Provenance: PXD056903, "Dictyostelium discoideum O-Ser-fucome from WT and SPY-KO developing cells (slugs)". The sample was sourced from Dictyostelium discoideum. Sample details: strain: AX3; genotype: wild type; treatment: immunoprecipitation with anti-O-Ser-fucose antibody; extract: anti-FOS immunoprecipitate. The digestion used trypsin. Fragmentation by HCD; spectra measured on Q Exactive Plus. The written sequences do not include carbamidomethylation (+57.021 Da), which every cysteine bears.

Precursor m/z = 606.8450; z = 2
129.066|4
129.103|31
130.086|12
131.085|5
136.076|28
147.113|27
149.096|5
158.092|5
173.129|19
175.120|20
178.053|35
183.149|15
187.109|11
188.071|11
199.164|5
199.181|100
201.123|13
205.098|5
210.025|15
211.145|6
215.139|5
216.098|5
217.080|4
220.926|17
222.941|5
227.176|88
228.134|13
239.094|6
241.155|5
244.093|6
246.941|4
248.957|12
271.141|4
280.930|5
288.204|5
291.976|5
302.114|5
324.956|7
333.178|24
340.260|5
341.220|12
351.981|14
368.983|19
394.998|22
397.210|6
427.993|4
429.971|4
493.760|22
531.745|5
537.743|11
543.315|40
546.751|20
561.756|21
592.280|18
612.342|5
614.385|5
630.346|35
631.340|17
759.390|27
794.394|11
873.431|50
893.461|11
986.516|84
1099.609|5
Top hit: ILLNESPLGEK [99%]
Modified residues: none
Calculated mass: 1211.6762 Da
Intensity explained: 58%
Bond coverage: 8 of 10
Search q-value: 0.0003
Source protein: Chaperonin Cpn10 family protein (DDB_G0287811, Q54JT0)
Organism: Dictyostelium discoideum
Annotated peaks: y1-18 at 129.103, y1-17 at 130.086, y1 at 147.113, int. PL-28 at 183.149, a2 at 199.181, int. PL at 211.145, int. NE-28 at 216.098, int. ES at 217.080, b2 at 227.176, int. LN at 228.134, int. NE at 244.093, y3 at 333.178, b3 at 340.260, int. LLN at 341.220, int. PLGE at 397.210, y9^2 at 493.760, y5 at 543.315, y6 at 630.346, y7 at 759.390, y8 at 873.431, y9 at 986.516, y10 at 1099.609